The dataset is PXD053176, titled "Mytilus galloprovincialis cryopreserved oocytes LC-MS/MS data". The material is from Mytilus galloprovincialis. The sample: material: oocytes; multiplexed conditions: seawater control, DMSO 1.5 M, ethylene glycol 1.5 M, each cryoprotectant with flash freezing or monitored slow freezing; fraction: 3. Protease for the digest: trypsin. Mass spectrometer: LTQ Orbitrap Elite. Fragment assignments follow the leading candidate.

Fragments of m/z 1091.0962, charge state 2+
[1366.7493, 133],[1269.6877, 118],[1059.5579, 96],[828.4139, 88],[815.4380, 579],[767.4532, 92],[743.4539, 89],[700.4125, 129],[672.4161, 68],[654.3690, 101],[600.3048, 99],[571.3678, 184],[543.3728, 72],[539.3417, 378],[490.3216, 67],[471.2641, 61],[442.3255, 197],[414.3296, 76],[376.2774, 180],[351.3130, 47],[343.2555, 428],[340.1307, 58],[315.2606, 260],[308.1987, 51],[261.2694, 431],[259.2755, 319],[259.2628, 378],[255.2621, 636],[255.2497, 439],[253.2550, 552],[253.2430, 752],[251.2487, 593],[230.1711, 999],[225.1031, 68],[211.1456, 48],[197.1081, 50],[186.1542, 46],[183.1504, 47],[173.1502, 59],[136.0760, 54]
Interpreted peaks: 376.2774: y1+ +K[+229.1629]; 539.3417: y2+ +Y; 654.3690: y3+ +D; 767.4532: y4+ +I; 1059.5579: y6+ +YE; 1269.6877: y8+ +PL; 1366.7493: y9+ +P; 343.2555: b1+ +[+229.1629]-L; 442.3255: b2+ +V; 571.3678: b3+ +E; 700.4125: b4+ +E; 815.4380: b5+ +D; 315.2606: a1+; 414.3296: a2+; 543.3728: a3+; 672.4161: a4+; 308.1987: internal PPL; 471.2641: internal PPLY; 600.3048: internal PPLYE; 136.0760: immonium Y; 230.1711: tag ion
Rank 1: [+229.1629]-LVEEDPPLYEIDYK[+229.1629]
Probability: 90%
Mods: a TMT 6/10/11-plex tag on the N-terminus and a TMT 6/10/11-plex tag on K14
Precursor mass error: +5.5 ppm
Intensity explained: 48%
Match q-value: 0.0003
Organism: Mytilus galloprovincialis
Order not shown by the fragments: P7-L8, Y9-E10